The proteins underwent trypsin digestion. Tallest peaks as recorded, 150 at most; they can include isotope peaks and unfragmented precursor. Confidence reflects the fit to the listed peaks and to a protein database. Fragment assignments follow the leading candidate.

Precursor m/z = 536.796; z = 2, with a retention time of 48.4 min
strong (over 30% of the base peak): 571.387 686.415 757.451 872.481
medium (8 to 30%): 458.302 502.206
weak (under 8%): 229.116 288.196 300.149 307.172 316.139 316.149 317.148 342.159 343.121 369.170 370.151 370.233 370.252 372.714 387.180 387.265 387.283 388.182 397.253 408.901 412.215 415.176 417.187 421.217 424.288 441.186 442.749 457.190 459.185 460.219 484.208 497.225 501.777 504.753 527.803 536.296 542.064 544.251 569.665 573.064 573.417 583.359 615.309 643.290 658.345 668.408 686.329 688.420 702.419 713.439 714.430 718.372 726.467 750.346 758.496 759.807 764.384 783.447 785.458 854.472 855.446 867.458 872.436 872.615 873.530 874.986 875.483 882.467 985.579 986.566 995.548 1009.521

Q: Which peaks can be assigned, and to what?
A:
288.196  y2
387.265  y3
458.302  y4
571.387  y5
686.415  y6
757.451  y7
872.481  y8
985.579  y9
316.149  b3
387.180  b4
502.206  b5
615.309  b6
686.329  b7
370.252  y3-17
668.408  y6-18
370.233  y7-18^2+
854.472  y8-18
855.446  y8-17
369.170  b4-18
484.208  b5-18
527.803  prec-18^2+
229.116  internal-LD
415.176  internal-LDAD

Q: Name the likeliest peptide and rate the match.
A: SLDADIAVLR
Est. probability: 99%

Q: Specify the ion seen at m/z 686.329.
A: The m/z 686.329 peak is b7, meaning the first 7 residues (SLDADIA), charge 1+.

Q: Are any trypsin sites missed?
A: The peptide contains none.

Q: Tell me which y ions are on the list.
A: y2, y3, y4, y5, y6, y7, y8 and y9.